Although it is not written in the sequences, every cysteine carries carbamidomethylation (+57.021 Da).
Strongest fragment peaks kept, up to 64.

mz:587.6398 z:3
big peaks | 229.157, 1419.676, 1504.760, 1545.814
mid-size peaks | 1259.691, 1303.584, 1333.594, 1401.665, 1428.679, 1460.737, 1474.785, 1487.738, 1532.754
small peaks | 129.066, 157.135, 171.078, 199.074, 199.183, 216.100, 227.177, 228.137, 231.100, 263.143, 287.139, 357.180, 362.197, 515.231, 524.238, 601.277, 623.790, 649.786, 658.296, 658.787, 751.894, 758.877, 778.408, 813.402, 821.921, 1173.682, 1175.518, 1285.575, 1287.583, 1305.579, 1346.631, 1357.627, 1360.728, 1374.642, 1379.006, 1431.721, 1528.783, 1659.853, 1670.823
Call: TNANTPDRLQQASLPL plus a sodium ion in place of a proton (+21.982 Da), site not determined (confidence 40%) or other (confidence 60%)
Identified fragments:
* 229.157 = y2
* 1259.691 = y11
* 1360.728 = y12
* 1474.785 = y13
* 1545.814 = y14
* 1659.853 = y15
* 216.100 = b2
* 287.139 = b3
* 1419.676 = b13
* 1532.754 = b14
* 1528.783 = y14-17
* 821.921 = y15-17^2+
* 199.074 = b2-17
* 1401.665 = b13-18
* 1504.760 = a14

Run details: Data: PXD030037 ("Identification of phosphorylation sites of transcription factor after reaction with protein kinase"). Source species: Malus domestica. Experimental condition: extract: in-gel chymotrypsin digest. Proteolytic enzyme: chymotrypsin. Recorded on Q Exactive.